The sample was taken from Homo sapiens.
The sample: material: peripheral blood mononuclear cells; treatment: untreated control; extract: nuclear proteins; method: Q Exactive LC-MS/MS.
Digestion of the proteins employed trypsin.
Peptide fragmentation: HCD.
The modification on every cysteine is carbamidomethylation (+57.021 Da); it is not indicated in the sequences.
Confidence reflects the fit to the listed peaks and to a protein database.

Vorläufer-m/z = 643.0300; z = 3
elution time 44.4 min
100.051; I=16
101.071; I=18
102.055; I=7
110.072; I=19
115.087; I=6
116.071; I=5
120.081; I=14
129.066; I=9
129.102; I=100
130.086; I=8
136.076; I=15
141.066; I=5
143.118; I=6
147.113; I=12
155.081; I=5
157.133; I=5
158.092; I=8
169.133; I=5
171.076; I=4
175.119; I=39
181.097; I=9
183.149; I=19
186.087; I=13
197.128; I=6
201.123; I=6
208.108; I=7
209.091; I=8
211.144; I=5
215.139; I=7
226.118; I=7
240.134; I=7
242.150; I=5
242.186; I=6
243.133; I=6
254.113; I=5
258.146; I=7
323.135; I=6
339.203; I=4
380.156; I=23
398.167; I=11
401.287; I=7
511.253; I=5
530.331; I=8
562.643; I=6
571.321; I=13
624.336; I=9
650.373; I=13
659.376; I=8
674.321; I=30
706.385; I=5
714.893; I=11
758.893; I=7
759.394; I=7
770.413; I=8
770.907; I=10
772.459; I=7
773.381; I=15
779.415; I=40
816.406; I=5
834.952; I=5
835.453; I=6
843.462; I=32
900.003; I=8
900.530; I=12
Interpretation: GALKEEQRDKLEEILR (90%)
Modified residues: none
Calculated mass: 1926.0534 Da
Cleavages seen: 10 of 15
Source protein: U2 snRNP-associated SURP motif-containing protein (U2SURP, O15042)
Protein's organism: Homo sapiens
Interpreted peaks: 101.07 -> a2, 102.06 -> immonium E, 129.07 -> b2, 158.09 -> y1-NH3, 175.12 -> y1, 242.15 -> b3, 401.29 -> y3, 530.33 -> y4, 562.64 -> y13+++, 650.37 -> y10++, 659.38 -> y5, 706.39 -> y11-NH3++, 714.89 -> y11++, 770.41 -> y12-H2O++, 770.91 -> y12-NH3++, 772.46 -> y6, 779.42 -> y12++, 834.95 -> y13-NH3++, 835.45 -> y13-NH3++ isotope, 843.46 -> y13++, 900.00 -> y14++